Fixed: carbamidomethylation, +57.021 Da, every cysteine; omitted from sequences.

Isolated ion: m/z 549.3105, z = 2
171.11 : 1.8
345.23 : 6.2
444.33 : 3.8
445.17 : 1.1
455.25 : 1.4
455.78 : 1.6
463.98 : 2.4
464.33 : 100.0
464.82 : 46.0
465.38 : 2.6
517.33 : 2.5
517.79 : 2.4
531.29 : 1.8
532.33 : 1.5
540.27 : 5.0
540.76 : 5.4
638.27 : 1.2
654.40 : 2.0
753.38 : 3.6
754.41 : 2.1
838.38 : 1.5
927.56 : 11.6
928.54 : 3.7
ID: AVPEGTVVPTK
Probability: 90%
Close rivals: n/a
Mods: none
Elemental formula: C49H84N12O16
Monoisotopic mass: 1096.6128 Da
Precursor mass error: -5.8 ppm
Explained intensity: 67%
Cleavages seen: 3 of 10
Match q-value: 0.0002
Source protein: Nicotinamide phosphoribosyltransferase (AB1Y20_012636, A0AB34IL64)
Location: 104-114
Taxon: Prymnesium parvum
Precursor neutral mass: 1096.606 Da
Fragment assignments:
| m/z | ion |
|---|---|
| 171.11 | b2 |
| 345.23 | y3 |
| 444.33 | y4 |
| 445.17 | y4 13C |
| 464.33 | y9(2+) |
| 540.27 | parent-18(2+) |
| 654.40 | b7 |
| 753.38 | b8 |
| 754.41 | b8 13C |
| 927.56 | y9 |
| 928.54 | y9 13C |

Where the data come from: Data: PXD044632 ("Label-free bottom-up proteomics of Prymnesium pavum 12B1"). The sample was obtained from Prymnesium parvum. Sample conditions: strain: 12B1; material: lyophilized cell pellet; extract: tryptic peptides (urea/SDS lysate). The proteins had been digested by trypsin. Instrument: Orbitrap Fusion, CID. The fragment scans are low resolution (about ±0.5 m/z).